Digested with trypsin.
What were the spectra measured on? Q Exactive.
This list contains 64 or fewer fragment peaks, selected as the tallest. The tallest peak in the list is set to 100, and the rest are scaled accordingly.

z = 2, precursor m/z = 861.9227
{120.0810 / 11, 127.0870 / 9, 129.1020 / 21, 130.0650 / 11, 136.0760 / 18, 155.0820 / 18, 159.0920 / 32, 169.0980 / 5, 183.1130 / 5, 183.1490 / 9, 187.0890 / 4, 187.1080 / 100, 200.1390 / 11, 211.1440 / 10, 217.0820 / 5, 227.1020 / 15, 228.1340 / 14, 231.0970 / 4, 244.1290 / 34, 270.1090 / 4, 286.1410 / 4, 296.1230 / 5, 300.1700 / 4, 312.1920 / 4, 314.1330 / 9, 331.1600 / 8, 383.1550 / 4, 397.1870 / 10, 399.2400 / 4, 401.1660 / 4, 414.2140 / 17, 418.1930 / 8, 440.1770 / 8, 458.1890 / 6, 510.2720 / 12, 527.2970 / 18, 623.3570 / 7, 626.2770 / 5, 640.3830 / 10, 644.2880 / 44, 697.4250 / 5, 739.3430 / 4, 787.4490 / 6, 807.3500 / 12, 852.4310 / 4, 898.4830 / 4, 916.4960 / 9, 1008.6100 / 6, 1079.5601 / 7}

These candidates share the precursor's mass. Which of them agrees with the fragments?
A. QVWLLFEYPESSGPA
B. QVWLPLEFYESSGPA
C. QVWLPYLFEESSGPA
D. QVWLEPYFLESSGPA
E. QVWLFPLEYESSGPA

The answer is A.

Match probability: 0.99
Peak labels: 187.1080 = y2 | 644.2880 = y7 | 244.1290 = y3 | 159.0920 = immonium W | 136.0760 = immonium Y | 155.0820 = internal GP | 527.2970 = b4 | 414.2140 = b3 | 227.1020 = internal PE | 228.1340 = b2 | 510.2720 = b4-NH3 | 807.3500 = y8 | 120.0810 = immonium F | 200.1390 = a2 | 397.1870 = b3-NH3 | 640.3830 = b5 | 127.0870 = internal GP-CO | 314.1330 = internal PES | 916.4960 = b7 | 331.1600 = y4 | 418.1930 = y5 | 623.3570 = b5-NH3 | 1079.5601 = b8 | 458.1890 = internal PESSG | 787.4490 = b6 | 169.0980 = y2-H2O | 217.0820 = internal ES | 296.1230 = internal PES-H2O | 626.2770 = y7-H2O | 300.1700 = internal WL | 399.2400 = internal VWL | 401.1660 = internal PESS | 898.4830 = b7-H2O